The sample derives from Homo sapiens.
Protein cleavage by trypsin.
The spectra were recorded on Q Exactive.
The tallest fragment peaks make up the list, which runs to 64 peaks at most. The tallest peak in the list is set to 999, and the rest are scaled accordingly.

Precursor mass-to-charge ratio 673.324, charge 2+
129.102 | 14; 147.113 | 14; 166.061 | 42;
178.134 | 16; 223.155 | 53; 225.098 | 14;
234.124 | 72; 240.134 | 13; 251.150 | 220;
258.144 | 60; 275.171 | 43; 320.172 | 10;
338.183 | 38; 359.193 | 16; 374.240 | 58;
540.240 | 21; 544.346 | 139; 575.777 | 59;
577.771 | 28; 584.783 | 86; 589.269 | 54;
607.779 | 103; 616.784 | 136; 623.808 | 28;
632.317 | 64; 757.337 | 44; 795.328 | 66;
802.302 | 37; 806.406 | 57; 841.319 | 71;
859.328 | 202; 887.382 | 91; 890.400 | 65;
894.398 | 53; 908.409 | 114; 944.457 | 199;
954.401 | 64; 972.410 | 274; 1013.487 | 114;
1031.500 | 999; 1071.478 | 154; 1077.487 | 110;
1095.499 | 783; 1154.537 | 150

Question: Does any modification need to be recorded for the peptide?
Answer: Yes, the peptide bears oxidation on M6 and deamidation on N7.

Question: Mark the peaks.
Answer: {"147.113": "y1", "275.171": "y2", "374.240": "y3", "544.346": "y5", "806.406": "y7", "1095.499": "y10", "616.784": "y11 2+", "251.150": "b2", "338.183": "b3", "540.240": "b5", "802.302": "b7", "859.328": "b8", "972.410": "b9", "1071.478": "b10", "129.102": "y1-H2O", "258.144": "y2-NH3", "944.457": "y9-CH4SO", "1031.500": "y10-CH4SO", "1077.487": "y10-H2O", "584.783": "y11-CH4SO 2+", "607.779": "y11-H2O 2+", "320.172": "b3-H2O", "795.328": "b8-CH4SO", "841.319": "b8-H2O", "908.409": "b9-CH4SO", "954.401": "b9-H2O", "223.155": "a2", "225.098": "int. HS"}

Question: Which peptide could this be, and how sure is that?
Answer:
  LHSSDM[Oxidation]N[Deamidated]GLVQK - very strong